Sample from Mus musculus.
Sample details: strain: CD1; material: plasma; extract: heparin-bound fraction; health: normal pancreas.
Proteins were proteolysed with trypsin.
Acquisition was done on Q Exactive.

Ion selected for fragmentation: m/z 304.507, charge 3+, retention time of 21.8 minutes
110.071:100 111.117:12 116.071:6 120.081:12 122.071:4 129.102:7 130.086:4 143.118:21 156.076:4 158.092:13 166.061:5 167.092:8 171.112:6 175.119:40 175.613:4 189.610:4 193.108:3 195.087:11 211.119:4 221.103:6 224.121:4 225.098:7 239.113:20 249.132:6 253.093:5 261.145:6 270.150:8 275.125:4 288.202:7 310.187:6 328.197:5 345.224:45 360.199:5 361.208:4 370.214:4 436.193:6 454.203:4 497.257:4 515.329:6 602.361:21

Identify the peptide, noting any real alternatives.
ATHSGLGLR
How sure: near certain, 99%

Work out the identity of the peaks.
110.071 → H immonium
143.118 → internal-GL-CO
158.092 → y1-NH3+
171.112 → internal-GL
175.119 → y1+
211.119 → internal-TH-CO
221.103 → internal-TH-H2O
225.098 → internal-HS
239.113 → internal-TH
288.202 → y2+
328.197 → y3-NH3+
345.224 → y3+
361.208 → y7-H2O++
370.214 → y7++
436.193 → b5-H2O+
454.203 → b5+
515.329 → y5+
602.361 → y6+

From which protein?
Neuropilin-1 (Nrp1, P97333), residues 569 to 577.

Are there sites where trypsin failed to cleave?
Count: 0.

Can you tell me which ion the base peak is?
The annotation at m/z 110.071 is H immonium, which stands for the immonium ion of histidine.